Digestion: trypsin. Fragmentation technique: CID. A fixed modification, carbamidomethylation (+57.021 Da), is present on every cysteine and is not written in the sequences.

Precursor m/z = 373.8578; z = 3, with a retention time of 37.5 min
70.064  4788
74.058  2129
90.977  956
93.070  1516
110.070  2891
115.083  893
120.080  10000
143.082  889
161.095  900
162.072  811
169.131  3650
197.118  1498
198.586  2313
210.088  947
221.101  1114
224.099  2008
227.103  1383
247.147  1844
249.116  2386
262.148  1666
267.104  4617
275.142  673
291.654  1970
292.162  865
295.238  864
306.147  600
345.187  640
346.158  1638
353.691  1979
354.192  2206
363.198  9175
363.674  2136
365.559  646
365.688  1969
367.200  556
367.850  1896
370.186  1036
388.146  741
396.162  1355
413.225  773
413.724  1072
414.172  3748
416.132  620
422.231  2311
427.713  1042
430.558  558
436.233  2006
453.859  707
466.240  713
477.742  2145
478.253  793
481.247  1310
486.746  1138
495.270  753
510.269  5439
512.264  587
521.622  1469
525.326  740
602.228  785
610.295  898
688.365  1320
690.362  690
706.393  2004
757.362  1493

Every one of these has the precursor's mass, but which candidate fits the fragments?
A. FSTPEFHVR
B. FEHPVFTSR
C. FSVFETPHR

It is B, FEHPVFTSR. Count of matched b and y ions: 1 for A, 10 for B and 4 for C.

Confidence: very high
Fragment ions:
* 70.064 = immonium P
* 74.058 = immonium T
* 110.070 = immonium H
* 120.080 = immonium F
* 198.586 = b3-H2O²⁺
* 262.148 = y2
* 345.187 = y3-H2O
* 353.691 = y6²⁺
* 363.198 = y3
* 367.850 = precursor-H2O³⁺
* 370.186 = b6-H2O²⁺
* 396.162 = b3-H2O
* 413.225 = y7-H2O²⁺
* 414.172 = b3
* 422.231 = y7²⁺
* 477.742 = y8-H2O²⁺
* 486.746 = y8²⁺
* 510.269 = y4
* 610.295 = b5
* 688.365 = y6-H2O
* 706.393 = y6
* 757.362 = b6